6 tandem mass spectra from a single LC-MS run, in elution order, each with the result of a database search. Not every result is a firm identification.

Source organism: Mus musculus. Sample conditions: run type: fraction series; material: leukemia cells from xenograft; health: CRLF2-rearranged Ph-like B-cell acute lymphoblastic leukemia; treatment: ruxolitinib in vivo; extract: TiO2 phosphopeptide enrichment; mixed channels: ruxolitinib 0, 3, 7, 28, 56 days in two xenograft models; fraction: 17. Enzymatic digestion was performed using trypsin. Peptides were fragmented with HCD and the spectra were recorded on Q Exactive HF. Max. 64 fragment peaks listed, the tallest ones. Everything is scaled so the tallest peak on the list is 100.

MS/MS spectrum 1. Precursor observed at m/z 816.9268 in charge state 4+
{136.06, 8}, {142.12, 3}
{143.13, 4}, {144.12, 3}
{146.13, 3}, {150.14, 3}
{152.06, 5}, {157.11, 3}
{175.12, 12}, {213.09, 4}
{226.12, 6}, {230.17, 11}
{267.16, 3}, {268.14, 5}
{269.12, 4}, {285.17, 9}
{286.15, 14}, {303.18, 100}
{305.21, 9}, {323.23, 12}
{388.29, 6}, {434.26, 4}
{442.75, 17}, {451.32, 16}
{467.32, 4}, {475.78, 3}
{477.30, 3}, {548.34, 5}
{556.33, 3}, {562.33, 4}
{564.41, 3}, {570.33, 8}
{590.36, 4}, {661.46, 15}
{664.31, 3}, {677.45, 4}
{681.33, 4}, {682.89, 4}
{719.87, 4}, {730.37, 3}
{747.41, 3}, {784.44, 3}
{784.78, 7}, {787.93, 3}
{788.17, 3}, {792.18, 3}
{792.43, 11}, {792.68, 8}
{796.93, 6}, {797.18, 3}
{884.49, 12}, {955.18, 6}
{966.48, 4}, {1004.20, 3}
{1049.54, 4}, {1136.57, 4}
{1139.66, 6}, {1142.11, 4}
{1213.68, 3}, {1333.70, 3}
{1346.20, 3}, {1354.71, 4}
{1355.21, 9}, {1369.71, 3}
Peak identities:
157.11,y1-H2O
175.12,y1
285.17,y2-H2O
286.15,y2-NH3
303.18,y2
305.21,whole tag
434.26,b1
442.75,b5-H3PO4²⁺
590.36,b2
681.33,int PPRTND
719.87,y13²⁺
792.18,prec-H3PO4⁴⁺
792.43,prec-H3PO4⁴⁺ 13C
792.68,prec-H3PO4⁴⁺ 13C2
884.49,b5-H3PO4
966.48,y8-NH3
1333.70,y12-H2O
Assignment: [TMTpro]-ERPQS[Phospho]PGK[TMTpro]QESPGITPPRTNDQR via the M+1 peak
Confidence: 0.90
Next best: none close

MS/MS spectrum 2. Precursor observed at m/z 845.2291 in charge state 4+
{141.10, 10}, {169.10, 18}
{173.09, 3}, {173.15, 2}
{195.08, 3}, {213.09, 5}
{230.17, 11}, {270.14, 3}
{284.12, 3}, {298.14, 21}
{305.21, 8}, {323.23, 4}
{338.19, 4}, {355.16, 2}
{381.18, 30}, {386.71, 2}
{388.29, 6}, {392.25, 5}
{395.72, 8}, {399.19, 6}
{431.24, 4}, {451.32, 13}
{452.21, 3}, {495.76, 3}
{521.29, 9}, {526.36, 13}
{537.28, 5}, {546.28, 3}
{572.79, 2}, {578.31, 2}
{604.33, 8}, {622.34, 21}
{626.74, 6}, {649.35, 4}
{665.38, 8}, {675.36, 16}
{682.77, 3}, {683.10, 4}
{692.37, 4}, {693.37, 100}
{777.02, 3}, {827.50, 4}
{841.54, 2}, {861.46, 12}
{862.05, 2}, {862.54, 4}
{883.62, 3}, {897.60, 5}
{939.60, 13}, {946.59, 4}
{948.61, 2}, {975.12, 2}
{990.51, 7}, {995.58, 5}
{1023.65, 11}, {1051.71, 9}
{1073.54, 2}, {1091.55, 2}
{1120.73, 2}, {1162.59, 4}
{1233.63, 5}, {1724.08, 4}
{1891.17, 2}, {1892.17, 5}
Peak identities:
141.10,int AP-CO
169.10,int AP
173.09,int TA
270.14,int TAP
298.14,int PAE
305.21,whole tag
392.25,b1
399.19,int ETAP
451.32,y1
521.29,b2
526.36,y4²⁺
604.33,b3-H2O
622.34,b3
665.38,a4
675.36,b4-H2O
693.37,b4
777.02,y6-H3PO4²⁺
841.54,y7-H3PO4²⁺
861.46,b6
883.62,y2
939.60,y9-H3PO4²⁺
975.12,y10-H3PO4²⁺
990.51,b7
1023.65,y11-H3PO4²⁺
1051.71,y4
1073.54,b8-H2O
1091.55,b8
1120.73,y5-H3PO4
1162.59,b9
1233.63,b10
Assignment: [TMTpro]-SETAPAETAAPAPVEK[TMTpro]S[Phospho]PAK[TMTpro]K[TMTpro] via the M+1 peak
Confidence: 0.99
Next best: none close

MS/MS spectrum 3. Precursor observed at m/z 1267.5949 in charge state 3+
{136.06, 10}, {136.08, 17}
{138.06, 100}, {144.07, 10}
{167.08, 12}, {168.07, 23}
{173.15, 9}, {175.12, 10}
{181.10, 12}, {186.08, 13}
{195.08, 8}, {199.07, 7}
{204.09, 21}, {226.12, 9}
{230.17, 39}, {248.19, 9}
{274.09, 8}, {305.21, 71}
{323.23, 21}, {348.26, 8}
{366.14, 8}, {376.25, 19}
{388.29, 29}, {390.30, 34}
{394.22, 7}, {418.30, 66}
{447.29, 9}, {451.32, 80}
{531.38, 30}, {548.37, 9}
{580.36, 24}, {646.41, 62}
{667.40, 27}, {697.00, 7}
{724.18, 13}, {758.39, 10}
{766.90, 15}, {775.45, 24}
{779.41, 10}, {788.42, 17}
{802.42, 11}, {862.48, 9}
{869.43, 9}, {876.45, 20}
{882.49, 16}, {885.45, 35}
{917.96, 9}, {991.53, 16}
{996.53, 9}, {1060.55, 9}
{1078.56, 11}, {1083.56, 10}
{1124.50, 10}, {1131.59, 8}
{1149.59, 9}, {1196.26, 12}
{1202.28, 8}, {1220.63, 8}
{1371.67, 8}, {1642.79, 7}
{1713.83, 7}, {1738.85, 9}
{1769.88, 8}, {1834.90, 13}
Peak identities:
305.21,whole tag
390.30,a1
418.30,b1
451.32,y1
531.38,b2
580.36,y2
646.41,b3
667.40,y3
766.90,b12-H3PO4²⁺
775.45,b4
802.42,b13-H3PO4²⁺
862.48,b5
869.43,y14²⁺
882.49,y5
917.96,y15²⁺
991.53,b6
996.53,y6
1060.55,b7-H2O
1078.56,b7
1083.56,y7
1131.59,b8-H2O
1149.59,b8
1220.63,b9
1371.67,y10
1834.90,y15
Assignment: [TMTpro]-LLDESESAASS[Phospho]RAPS[Phospho]PPPTASNSSNSQSEK[TMTpro] via the M+1 peak
Confidence: 0.50
Next best: [TMTpro]-LLDESESAAS[Phospho]SRAPS[Phospho]PPPTASNSSNSQSEK[TMTpro] via the M+1 peak (0.45)
Positional isomers that this scan does not fully resolve.

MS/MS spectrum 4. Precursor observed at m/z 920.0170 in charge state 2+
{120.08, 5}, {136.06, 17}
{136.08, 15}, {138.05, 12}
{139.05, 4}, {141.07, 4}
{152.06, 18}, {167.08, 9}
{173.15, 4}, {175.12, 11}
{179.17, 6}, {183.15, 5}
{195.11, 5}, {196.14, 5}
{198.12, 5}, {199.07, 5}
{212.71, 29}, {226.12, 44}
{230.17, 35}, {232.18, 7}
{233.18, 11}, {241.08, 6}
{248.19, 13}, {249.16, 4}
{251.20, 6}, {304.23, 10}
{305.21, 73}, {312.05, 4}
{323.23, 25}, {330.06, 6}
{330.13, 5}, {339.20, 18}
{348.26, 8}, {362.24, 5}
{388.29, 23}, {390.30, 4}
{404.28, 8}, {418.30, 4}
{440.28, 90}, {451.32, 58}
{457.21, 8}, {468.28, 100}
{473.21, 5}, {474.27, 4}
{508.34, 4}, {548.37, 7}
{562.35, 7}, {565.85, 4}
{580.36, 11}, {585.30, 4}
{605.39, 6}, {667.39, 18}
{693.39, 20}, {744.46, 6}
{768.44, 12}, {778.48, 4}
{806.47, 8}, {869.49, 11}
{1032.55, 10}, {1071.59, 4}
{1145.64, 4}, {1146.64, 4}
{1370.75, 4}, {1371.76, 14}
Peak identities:
136.08,imm. Y
198.12,int PQ-CO
226.12,int PQ
305.21,whole tag
339.20,int PQI
440.28,a1
451.32,y1
468.28,b1
562.35,y2-H2O
580.36,y2
667.39,y3
693.39,b3
768.44,y4
778.48,a4
806.47,b4
869.49,y5
1032.55,y6
1145.64,y7
1146.64,y7 13C
1370.75,y9
1371.76,y9 13C
Assignment: [TMTpro]-YPQIYTTSEK[TMTpro] via the M+1 peak
Confidence: 0.99
Next best: none close

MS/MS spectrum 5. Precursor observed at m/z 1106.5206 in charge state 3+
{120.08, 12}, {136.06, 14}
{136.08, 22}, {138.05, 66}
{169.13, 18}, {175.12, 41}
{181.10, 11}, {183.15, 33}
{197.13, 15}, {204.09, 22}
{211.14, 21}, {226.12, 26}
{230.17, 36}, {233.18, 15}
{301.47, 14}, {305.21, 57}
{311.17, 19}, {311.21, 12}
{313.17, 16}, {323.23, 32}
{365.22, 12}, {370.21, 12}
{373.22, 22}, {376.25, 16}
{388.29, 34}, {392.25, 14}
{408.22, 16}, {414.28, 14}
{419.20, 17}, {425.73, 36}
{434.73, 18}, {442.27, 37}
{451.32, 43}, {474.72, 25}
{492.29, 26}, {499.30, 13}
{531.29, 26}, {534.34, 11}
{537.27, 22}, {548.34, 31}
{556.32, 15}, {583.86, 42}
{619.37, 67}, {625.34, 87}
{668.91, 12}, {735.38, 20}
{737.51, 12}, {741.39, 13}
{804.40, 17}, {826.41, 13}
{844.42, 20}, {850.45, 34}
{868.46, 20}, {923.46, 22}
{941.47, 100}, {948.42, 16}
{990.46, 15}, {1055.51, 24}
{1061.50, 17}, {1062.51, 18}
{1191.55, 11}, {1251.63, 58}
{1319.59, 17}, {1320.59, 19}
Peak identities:
120.08,imm. F
175.12,y1
305.21,whole tag
311.17,y5²⁺
492.29,y4
548.34,b4²⁺
583.86,b5²⁺
619.37,b6²⁺
668.91,b7²⁺
735.38,y7
737.51,b1
804.40,y8-H3PO4
990.46,y10-H3PO4
1061.50,y11-H3PO4
1062.51,y11-H3PO4 13C
1319.59,b19²⁺
Assignment: [TMTpro]-K[TMTpro]QETAAVC[Carbamidomethyl]GETDEEAGES[Phospho]GGEGIFR via the M+2 peak
Confidence: 0.95
Next best: none close

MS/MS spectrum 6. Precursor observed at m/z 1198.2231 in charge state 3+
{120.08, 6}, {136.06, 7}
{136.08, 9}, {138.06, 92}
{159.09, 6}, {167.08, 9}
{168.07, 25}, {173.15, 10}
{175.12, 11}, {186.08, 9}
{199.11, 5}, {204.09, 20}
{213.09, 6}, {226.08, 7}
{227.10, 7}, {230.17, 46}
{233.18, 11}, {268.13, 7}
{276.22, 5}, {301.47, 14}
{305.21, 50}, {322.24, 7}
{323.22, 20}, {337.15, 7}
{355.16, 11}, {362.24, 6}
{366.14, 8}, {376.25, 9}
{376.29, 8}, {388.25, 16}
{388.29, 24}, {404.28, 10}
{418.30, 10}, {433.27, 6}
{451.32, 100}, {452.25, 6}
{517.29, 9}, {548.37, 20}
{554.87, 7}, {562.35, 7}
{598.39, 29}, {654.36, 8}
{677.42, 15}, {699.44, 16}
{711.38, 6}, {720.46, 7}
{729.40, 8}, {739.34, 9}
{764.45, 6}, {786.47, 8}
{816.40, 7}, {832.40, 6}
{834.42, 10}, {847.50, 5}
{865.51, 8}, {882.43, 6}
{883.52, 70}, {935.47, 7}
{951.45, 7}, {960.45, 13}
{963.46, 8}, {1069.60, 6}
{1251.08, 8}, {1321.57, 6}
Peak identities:
120.08,imm. F
159.09,imm. W
305.21,whole tag
337.15,int PEQ-H2O
355.16,int PEQ
451.32,y1
452.25,b1
517.29,b2-CH4SO
598.39,y2
699.44,y3
786.47,y4
834.42,y12-NH3²⁺
865.51,y5-H2O
883.52,y5
1069.60,y6
Assignment: [TMTpro]-M[Oxidation]ES[Phospho]TEENEDRLATSSPEQSWPSTFK[TMTpro] via the M+2 peak
Confidence: 0.40
Next best: [TMTpro]-M[Oxidation]EST[Phospho]EENEDRLATSSPEQSWPSTFK[TMTpro] via the M+2 peak (0.20); [TMTpro]-M[Oxidation]ESTEENEDRLATSS[Phospho]PEQSWPSTFK[TMTpro] via the M+2 peak (0.10); [TMTpro]-M[Oxidation]ESTEENEDRLATSSPEQS[Phospho]WPSTFK[TMTpro] via the M+2 peak (0.05)
Positional isomers that this scan does not fully resolve.